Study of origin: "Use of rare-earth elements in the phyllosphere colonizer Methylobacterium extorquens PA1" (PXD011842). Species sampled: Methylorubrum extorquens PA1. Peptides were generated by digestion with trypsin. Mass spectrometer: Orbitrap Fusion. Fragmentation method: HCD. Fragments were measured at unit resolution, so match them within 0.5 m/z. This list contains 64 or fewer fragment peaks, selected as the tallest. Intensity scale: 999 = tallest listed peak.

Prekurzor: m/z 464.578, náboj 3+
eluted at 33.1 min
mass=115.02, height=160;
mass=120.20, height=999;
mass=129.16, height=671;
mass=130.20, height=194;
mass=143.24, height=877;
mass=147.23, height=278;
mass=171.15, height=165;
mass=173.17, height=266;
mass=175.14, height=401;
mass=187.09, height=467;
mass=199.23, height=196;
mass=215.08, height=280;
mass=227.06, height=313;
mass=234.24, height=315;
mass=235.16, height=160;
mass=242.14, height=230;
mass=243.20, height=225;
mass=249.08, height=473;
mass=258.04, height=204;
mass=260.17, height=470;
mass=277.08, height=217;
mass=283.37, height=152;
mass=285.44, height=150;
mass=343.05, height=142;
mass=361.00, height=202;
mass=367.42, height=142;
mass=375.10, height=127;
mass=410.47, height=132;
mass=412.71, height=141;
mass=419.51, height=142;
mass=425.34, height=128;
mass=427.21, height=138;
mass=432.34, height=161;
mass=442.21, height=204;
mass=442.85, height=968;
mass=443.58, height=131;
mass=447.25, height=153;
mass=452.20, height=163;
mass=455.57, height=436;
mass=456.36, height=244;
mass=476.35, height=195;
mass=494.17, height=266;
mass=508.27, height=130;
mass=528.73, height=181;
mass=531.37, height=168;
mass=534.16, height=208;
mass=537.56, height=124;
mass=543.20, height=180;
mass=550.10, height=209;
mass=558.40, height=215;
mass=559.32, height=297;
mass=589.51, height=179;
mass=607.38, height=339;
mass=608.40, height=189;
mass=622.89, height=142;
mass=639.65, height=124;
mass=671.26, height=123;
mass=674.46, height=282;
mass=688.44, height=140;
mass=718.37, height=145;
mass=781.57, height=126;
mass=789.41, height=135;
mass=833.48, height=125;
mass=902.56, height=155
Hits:
1) FEEALKNGAGDLK | 98%
Modified residues: none
Formula: C61H98N16O21
Calculated mass: 1390.7092 Da
Intensity explained: 26%
Bond coverage: 8 of 12
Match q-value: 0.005
Precursor neutral mass: 1390.712 Da
Residues the ladder does not order: A4-K6, N7-A9
Labelled peaks: F immonium = 120.20; y1-H2O = 129.16; y1 = 147.23; a2 = 249.08; y2 = 260.17; b2 = 277.08; y3 = 375.10; y4 = 432.34; y10^2 = 494.17; y12^2 = 622.89; y7 = 674.46; b6 = 718.37